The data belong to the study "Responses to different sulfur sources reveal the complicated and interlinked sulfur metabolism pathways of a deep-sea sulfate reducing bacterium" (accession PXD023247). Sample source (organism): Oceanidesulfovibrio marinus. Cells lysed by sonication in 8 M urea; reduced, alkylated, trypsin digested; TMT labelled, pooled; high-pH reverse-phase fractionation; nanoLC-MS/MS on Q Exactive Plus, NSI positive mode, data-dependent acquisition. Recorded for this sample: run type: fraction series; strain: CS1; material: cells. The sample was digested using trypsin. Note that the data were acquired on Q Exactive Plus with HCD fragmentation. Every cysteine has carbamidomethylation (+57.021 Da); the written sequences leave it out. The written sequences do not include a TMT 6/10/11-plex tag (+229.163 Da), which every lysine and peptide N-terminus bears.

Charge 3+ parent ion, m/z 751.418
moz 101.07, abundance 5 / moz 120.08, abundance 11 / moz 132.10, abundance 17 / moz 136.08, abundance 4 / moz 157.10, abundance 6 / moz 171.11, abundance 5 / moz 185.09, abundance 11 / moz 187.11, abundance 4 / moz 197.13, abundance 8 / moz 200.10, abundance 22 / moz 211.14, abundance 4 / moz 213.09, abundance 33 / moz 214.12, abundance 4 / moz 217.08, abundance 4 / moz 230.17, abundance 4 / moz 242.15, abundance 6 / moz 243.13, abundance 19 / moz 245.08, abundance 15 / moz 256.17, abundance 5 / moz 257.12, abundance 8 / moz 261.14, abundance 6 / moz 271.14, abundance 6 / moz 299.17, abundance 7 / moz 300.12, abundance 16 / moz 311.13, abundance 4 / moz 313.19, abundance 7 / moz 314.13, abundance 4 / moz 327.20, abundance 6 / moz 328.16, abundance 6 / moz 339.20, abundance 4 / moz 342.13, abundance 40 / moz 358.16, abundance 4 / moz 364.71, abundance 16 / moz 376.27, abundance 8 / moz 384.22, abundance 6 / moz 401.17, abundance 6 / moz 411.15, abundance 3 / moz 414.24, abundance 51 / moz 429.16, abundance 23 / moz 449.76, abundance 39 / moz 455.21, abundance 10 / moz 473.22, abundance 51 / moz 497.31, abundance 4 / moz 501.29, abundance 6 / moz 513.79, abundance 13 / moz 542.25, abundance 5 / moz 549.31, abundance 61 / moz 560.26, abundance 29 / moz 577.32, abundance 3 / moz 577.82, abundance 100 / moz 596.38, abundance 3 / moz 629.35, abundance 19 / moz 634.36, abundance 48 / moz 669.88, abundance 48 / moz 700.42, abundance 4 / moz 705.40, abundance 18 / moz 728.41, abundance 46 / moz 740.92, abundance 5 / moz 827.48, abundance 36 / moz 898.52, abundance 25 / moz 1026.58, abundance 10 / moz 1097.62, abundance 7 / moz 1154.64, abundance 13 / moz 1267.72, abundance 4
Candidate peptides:
- VGDQVVAQAGLAAALVSPDEI, probability 99%
Modified residues: only the fixed ones
Elemental formula: C96[13C]4H167N24[15N]O33
Calculated monoisotopic mass: 2251.2263 Da
Bonds covered: 13 of 20
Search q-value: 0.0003
Source protein: 3-hydroxyacyl-[acyl-carrier-protein] dehydratase FabZ (fabZ, A0A6P1ZAL8)
Species: Oceanidesulfovibrio marinus
Residues the ladder does not order: V1-D3, A12-V16, P18-D19
Marked peaks: {"immonium Q": 101.07, "y1": 132.10, "int(AAA)": 214.12, "tag ion": 230.17, "int(AGL)": 242.15, "y2-18": 243.13, "int(LAA)": 256.17, "int(QAG)": 257.12, "y2": 261.14, "int(AQA)": 271.14, "int(VAQ)": 299.17, "int(SPD)": 300.12, "int(AGLA)": 313.19, "int(QVV)": 327.20, "int(AQAG)": 328.16, "int(PDE)": 342.13, "y3-18": 358.16, "int(SPDE)": 429.16, "y4-18": 455.21, "y4": 473.22, "b3": 501.29, "y5-18": 542.25, "y5": 560.26, "b4": 629.35, "a5": 700.42, "b5": 728.41, "b6": 827.48, "b7": 898.52, "b8": 1026.58, "b9": 1097.62, "b10": 1154.64, "b11": 1267.72}